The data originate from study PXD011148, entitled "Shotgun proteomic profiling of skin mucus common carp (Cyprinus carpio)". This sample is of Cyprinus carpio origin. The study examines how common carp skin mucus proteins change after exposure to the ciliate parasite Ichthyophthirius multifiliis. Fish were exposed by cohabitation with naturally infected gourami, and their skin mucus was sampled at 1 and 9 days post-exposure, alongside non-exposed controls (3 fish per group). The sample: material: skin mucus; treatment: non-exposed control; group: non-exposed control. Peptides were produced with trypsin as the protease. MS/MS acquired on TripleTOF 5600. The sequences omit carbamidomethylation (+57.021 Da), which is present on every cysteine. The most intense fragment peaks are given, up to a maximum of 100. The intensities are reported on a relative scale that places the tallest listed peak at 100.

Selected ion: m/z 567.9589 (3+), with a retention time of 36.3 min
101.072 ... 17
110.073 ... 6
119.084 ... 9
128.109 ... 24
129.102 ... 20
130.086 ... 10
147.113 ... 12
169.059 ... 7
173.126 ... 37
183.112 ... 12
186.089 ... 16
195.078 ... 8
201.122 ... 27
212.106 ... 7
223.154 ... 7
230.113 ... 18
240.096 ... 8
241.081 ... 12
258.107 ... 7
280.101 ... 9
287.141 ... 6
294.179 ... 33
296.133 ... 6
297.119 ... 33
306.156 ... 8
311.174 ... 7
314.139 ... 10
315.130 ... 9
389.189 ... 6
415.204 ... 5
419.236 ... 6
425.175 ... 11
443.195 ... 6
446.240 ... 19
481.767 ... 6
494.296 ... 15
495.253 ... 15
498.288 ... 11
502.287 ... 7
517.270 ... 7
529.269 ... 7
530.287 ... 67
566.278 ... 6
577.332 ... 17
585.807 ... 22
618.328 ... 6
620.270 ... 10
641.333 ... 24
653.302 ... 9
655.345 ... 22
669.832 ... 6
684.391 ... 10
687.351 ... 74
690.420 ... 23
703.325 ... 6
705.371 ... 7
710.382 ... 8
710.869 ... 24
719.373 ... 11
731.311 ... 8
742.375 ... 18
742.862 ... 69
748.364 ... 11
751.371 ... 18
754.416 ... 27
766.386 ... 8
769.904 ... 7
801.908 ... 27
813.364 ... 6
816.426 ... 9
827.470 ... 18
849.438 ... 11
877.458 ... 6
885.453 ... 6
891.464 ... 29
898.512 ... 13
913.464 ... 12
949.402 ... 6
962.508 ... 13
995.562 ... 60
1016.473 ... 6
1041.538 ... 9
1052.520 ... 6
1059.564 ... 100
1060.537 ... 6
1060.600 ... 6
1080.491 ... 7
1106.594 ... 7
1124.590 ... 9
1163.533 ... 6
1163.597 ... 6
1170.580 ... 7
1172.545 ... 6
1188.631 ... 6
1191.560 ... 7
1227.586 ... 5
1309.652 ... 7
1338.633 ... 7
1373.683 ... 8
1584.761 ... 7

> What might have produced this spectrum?
VTQGQEPAHLM[+15.9949]SLFK (confident)

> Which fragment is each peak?
101.072 is Q immonium, 110.073 is H immonium, 129.102 is y(1)-H2O, 130.086 is y(1)-NH3, 147.113 is y(1), 173.126 is a(2), 183.112 is b(2)-H2O, 201.122 is b(2), 230.113 is TQ internal, 240.096 is QE-H2O internal, 258.107 is QE internal, 294.179 is y(2), 297.119 is GQE-H2O internal, 306.156 is PAH internal, 311.174 is b(3)-H2O, 315.130 is GQE internal, 419.236 is PAHL internal, 446.240 is y(7)++, 481.767 is y(8)++, 494.296 is y(4), 498.288 is y(9)-CH4SO++, 530.287 is y(9)++, 566.278 is PAHLM[+15.9949] internal, 577.332 is y(5)-CH4SO, 585.807 is y(10)-H2O++, 641.333 is y(5), 653.302 is PAHLM[+15.9949]S internal, 655.345 is y(12)-CH4SO++, 687.351 is y(12)++, 690.420 is y(6)-CH4SO, 719.373 is y(13)-CH4SO++, 742.375 is y(13)-H2O++, 742.862 is y(13)-NH3++, 751.371 is y(13)++, 754.416 is y(6), 769.904 is y(14)-CH4SO++, 801.908 is y(14)++, 891.464 is y(7), 898.512 is y(8)-CH4SO, 962.508 is y(8), 995.562 is y(9)-CH4SO, 1041.538 is y(9)-H2O, 1059.564 is y(9), 1170.580 is y(10)-H2O, 1188.631 is y(10), 1191.560 is b(11)-NH3, 1373.683 is y(12), 1584.761 is y(14)-H2O

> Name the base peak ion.
The ion observed at m/z 1059.564 is y(9). It represents the last 9 residues (PAHLMSLFK), charge 1+.